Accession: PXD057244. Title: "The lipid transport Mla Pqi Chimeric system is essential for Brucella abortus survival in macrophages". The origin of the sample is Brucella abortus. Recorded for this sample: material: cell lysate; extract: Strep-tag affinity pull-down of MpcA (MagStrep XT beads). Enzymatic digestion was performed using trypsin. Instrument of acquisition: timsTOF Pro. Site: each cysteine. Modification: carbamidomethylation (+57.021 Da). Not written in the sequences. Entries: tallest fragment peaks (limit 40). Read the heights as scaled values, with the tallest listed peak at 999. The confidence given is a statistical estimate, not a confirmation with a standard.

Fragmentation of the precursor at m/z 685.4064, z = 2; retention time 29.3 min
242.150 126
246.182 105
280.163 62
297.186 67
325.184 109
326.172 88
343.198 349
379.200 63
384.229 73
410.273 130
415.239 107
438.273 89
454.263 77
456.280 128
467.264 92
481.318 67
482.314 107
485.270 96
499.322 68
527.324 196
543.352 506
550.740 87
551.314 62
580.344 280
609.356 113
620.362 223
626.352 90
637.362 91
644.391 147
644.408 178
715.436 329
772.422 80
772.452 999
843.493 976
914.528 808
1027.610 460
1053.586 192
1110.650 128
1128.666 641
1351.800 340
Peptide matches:
* IQTLAAGATPVTVK (0.99)
PTMs: none | Monoisotopic mass: 1368.7977 Da | Cleavages seen: 9 of 13 | Source protein: Histidinol-phosphate aminotransferase (hisC, Q57AR7) | Position in protein: 121-134 | Protein's organism: Brucella abortus | Order taken from the database: I1-Q2, P10-T12, V13-K14
Assigned peaks:
242.150 126 b2
246.182 105 y2
280.163 62 ?
297.186 67 ?
325.184 109 b3-H2O
326.172 88 b3-NH3
343.198 349 b3
379.200 63 ?
384.229 73 ?
410.273 130 ?
415.239 107 ?
438.273 89 b4-H2O
454.263 77 ?
456.280 128 b4
467.264 92 ?
481.318 67 ?
482.314 107 ?
485.270 96 ?
499.322 68 a5
527.324 196 b5
543.352 506 y5
550.740 87 ?
551.314 62 ?
580.344 280 b6-H2O
609.356 113 ?
620.362 223 y13-NH3++
626.352 90 ?
637.362 91 b7-H2O
644.391 147 y6
644.408 178 ?
715.436 329 y7
772.422 80 ?
772.452 999 y8
843.493 976 y9
914.528 808 y10
1027.610 460 y11
1053.586 192 ?
1110.650 128 y12-H2O
1128.666 641 y12
1351.800 340 ?